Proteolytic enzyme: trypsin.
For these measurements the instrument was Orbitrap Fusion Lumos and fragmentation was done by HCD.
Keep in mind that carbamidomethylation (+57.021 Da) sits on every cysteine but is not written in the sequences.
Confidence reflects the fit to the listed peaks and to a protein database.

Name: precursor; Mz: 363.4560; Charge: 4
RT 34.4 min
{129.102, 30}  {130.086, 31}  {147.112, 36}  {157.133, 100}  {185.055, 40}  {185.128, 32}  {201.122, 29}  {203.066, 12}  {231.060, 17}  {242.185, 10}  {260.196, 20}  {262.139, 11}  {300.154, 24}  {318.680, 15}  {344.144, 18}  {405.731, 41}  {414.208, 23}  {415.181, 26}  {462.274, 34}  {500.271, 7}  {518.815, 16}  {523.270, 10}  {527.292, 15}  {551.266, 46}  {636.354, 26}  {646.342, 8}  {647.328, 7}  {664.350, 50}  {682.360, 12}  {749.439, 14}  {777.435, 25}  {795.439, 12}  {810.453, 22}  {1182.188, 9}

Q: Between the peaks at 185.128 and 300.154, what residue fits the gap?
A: Difference 115.026, in line with aspartate (D) (residue mass 115.027).

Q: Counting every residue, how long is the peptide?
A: Residues: 13.

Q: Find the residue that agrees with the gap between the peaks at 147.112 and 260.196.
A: Measured gap 113.084 versus residue mass 113.084: a match to leucine or isoleucine (L/I).

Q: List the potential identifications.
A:
1) ALDDILAARDHLK [0.99]

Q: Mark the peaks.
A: 129.102 y1-H2O, 130.086 y1-NH3, 147.112 y1, 157.133 a2, 185.128 b2, 203.066 int. DD-CO, 231.060 int. DD, 242.185 y2-H2O, 260.196 y2, 300.154 b3, 344.144 int. LDD, 405.731 y7++, 414.208 int. AARD, 415.181 b4, 462.274 y8++, 518.815 y9++, 810.453 y7

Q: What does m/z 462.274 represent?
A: m/z 462.274 is y8++: the last 8 residues (LAARDHLK), charge 2+.

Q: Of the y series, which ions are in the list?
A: y1, y2, y7, y8 and y9.